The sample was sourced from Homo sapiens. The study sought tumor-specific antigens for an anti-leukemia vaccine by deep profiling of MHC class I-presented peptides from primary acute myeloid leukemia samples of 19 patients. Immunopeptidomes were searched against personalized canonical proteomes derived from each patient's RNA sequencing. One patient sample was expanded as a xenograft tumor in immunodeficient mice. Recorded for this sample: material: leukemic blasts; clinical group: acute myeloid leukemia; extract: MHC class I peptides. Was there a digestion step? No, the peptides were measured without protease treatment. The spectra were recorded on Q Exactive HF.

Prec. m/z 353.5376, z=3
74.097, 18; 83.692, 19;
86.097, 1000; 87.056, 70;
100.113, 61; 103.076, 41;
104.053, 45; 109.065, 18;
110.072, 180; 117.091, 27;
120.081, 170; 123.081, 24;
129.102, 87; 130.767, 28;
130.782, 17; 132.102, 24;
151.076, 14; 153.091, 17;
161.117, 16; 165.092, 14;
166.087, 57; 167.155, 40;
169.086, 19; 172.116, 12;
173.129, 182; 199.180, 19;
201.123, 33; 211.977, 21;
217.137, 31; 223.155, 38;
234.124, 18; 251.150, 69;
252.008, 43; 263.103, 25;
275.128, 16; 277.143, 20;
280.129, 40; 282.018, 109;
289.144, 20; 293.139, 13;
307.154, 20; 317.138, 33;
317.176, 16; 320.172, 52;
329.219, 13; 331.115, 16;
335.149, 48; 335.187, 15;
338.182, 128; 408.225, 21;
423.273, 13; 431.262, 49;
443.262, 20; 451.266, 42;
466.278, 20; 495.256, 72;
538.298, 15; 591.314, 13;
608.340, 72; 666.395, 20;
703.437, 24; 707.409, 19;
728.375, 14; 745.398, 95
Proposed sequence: LSIHISKNF - 99%
Modified residues: none
Mass error: -1.0 ppm
Bonds covered: 7 of 8
Source protein: PITH domain-containing protein 1 (PITHD1, Q9GZP4)
Observed mass: 1057.591 Da
Assigned peaks: imm L/I (86.097) | imm N (87.056) | imm H (110.072) | imm F (120.081) | y1 (166.087) | a2 (173.129) | b2 (201.123) | internal-IH-CO (223.155) | internal-IH (251.150) | y2-NH3 (263.103) | y2 (280.129) | internal-SIH-H2O (320.172) | internal-ISK (329.219) | internal-SIH (338.182) | y3 (408.225) | a4 (423.273) | internal-ISKN (443.262) | b4 (451.266) | internal-HISK (466.278) | y4 (495.256) | y5-NH3 (591.314) | y5 (608.340) | y6-NH3 (728.375) | y6 (745.398)